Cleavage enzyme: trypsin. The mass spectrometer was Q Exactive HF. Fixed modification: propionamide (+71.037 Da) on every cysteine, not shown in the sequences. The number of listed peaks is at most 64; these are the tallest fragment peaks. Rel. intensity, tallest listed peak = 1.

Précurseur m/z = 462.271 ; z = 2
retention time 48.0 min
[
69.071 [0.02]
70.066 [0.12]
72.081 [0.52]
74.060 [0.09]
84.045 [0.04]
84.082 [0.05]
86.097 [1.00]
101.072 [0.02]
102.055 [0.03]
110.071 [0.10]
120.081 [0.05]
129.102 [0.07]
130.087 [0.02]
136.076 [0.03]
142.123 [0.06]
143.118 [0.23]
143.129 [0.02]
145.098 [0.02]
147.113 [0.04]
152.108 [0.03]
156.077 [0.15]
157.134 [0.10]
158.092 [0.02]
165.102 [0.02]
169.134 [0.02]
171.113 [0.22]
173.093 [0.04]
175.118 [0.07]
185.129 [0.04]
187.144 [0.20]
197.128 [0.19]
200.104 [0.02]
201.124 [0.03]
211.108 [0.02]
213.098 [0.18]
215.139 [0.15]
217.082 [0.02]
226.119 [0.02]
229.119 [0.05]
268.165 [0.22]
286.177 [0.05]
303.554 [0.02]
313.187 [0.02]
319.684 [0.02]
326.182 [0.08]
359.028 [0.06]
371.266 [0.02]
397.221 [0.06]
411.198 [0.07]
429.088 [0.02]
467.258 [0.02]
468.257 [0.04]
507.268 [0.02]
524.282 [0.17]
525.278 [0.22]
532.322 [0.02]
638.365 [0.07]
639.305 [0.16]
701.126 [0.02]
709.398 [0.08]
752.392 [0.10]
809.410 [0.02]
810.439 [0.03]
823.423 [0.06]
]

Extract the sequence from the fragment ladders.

The precursor's neutral mass is 922.527 Da, given m/z 462.271 and charge 2+.

y ladder, starting at 19.018 for water plus a proton, read from the C-terminus:
y1 156.077: +137.059 = H
y2 213.098: +57.021 = G
y3 326.182: +113.084 = L/I
y4 397.221: +71.039 = A
y5 468.257: +71.036 = A
y6 525.278: +57.021 = G
y7 638.365: +113.087 = L/I
y8 709.398: +71.033 = A
y9 810.439: +101.041 = T
Beyond the last y ion, up to the whole peptide (MH+): 113.10 = L/I

b-ion series, N-terminus onward, starting at 1.007 (a proton):
b2 215.139: +214.132 = possibly L/I + T
b3 286.177: +71.038 = A

The peptide that matches is LTALGAALGH, with a calculated mass of 922.524 Da. These steps cannot tell L from I.

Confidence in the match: very high
Peak annotations:
74.060  immonium T
86.097  immonium L/I
110.071  immonium H
143.118  int. LG-CO
145.098  int. TA-CO
156.077  y1
157.134  int. AL-CO
171.113  int. LG
173.093  int. TA
185.129  int. AL
187.144  a2
197.128  b2-H2O
200.104  int. GAA
213.098  y2
215.139  b2
268.165  b3-H2O
286.177  b3
313.187  int. ALGA
319.684  y7 2+
326.182  y3
397.221  y4
468.257  y5
525.278  y6
638.365  y7
709.398  y8
810.439  y9